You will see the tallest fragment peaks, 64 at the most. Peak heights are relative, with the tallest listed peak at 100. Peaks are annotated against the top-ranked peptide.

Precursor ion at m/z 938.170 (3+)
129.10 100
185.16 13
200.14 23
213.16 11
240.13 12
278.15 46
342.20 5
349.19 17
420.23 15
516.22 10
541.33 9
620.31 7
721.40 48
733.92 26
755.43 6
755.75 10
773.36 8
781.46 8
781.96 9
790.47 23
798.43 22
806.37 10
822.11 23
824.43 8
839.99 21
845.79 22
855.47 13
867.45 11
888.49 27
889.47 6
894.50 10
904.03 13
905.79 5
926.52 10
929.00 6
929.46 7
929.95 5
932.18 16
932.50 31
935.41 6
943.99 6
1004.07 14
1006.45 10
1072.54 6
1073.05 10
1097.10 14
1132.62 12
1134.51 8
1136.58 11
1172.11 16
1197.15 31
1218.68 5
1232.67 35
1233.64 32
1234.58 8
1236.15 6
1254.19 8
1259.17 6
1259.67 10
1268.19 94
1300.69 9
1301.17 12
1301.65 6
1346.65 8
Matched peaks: 185.16 a2, 200.14 internal KA, 213.16 b2, 278.15 y2, 342.20 b3, 349.19 y3, 420.23 y4, 541.33 b5, 620.31 y6, 733.92 b12++, 781.46 b13-H2O++, 781.96 b13-NH3++, 790.47 b13++, 806.37 y8, 824.43 y22+++, 839.99 b14++, 867.45 y23+++, 904.03 b15++, 926.52 b8, 932.18 parent-H2O+++, 932.50 parent-NH3+++, 935.41 y9, 943.99 y17++, 1004.07 b17++, 1006.45 y10, 1072.54 y19++, 1073.05 y19++ isotope, 1097.10 b19++, 1132.62 b20++, 1134.51 y11, 1136.58 y20++, 1172.11 y21++, 1197.15 b21++, 1232.67 b22++, 1236.15 y22++, 1259.17 b23-H2O++, 1259.67 b23-NH3++, 1268.19 b23++, 1300.69 y23++, 1346.65 y13
Candidate peptides:
* LVEKAKQEQRQKIVQAEGEAEAAKM	very high, 99%
Elemental formula: C119H206N36O40S | Calculated monoisotopic mass: 2811.4913 Da | Bond coverage: 17 of 24 | Protein match: Prohibitin-2 (PHB2, Q99623) | Residues: 213-237 | Protein's organism: Homo sapiens | Neutral mass: 2811.488 Da | Cleavage: one end was not made by the enzyme

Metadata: Organism: Homo sapiens. The sample: strain: HEK 293T; extract: chymotrypsin digest. Proteins were proteolysed with chymotrypsin. The spectra come from Q Exactive, and fragmentation was by HCD.